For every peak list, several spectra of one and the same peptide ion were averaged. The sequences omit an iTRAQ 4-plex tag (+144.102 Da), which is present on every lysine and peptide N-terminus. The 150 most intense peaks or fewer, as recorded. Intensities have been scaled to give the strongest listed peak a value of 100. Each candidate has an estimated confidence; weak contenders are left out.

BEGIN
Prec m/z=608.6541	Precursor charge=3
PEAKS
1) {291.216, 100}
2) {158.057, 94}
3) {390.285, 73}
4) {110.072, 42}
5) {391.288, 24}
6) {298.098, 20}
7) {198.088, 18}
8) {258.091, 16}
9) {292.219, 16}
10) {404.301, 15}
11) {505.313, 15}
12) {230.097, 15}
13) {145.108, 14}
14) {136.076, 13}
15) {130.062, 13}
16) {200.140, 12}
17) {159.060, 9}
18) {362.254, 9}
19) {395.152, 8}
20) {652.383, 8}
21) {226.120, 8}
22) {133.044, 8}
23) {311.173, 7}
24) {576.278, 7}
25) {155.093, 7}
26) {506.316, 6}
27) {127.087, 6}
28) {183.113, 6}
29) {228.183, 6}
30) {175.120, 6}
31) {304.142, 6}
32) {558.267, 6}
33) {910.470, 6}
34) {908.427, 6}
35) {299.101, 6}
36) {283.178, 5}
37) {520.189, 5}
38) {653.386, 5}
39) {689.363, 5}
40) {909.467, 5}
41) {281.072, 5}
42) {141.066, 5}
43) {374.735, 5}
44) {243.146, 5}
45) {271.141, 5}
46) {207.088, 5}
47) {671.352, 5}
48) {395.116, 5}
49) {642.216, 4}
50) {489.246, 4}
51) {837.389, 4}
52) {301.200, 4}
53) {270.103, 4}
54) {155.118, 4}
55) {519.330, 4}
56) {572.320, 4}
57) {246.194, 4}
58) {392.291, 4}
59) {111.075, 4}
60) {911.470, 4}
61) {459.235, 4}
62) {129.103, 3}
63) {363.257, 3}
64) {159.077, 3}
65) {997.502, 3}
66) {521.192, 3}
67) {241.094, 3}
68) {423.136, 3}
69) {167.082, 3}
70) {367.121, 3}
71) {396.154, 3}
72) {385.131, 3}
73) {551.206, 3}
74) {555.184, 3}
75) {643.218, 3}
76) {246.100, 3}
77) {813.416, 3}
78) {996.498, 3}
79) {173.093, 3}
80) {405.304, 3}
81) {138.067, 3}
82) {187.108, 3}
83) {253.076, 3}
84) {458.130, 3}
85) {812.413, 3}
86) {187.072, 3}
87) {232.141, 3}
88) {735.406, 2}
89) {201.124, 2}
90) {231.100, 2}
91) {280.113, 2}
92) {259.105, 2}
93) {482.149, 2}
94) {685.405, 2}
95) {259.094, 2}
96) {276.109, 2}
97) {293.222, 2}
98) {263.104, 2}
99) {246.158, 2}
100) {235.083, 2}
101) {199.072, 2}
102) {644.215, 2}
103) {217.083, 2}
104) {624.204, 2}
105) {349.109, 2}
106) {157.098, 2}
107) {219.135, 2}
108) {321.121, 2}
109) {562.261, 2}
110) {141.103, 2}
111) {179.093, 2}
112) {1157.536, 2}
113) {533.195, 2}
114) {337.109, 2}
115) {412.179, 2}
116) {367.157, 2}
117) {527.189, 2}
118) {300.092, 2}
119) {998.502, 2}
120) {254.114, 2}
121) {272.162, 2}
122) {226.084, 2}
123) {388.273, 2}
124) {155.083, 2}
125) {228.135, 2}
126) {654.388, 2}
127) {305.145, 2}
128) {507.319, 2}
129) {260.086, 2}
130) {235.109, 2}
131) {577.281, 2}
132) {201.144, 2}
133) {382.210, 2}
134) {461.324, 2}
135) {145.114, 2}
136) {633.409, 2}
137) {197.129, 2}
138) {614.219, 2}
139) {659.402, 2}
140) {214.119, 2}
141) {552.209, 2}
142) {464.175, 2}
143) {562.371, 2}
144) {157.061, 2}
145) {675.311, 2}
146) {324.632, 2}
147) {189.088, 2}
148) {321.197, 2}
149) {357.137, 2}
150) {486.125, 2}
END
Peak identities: 291.216 = y1, 404.301 = y2, 519.330 = y3, 735.406 = y5, 246.158 = b1, 489.246 = b3, 576.278 = b4, 689.363 = b5, 558.267 = b4-H2O, 671.352 = b5-H2O, 145.108 = tag ion, 292.219 = y1 isotope, 293.222 = y1 2nd isotope, 405.304 = y2 isotope, 577.281 = b4 isotope
What it could be:
* TNESLLTGESEDIK (confidence 0.99)
Molecular formula: C71[13C]6H130N18[15N]2O30
Theoretical neutral mass: 1822.9404 Da
Bonds covered: 8 of 13
Protein match: P-type sodium-transporting ATPase4 (ATP4, A0A143ZZK9)
Location: 277-290
Species: Plasmodium falciparum

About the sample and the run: Species sampled: Plasmodium falciparum. Fragmentation mode: HCD.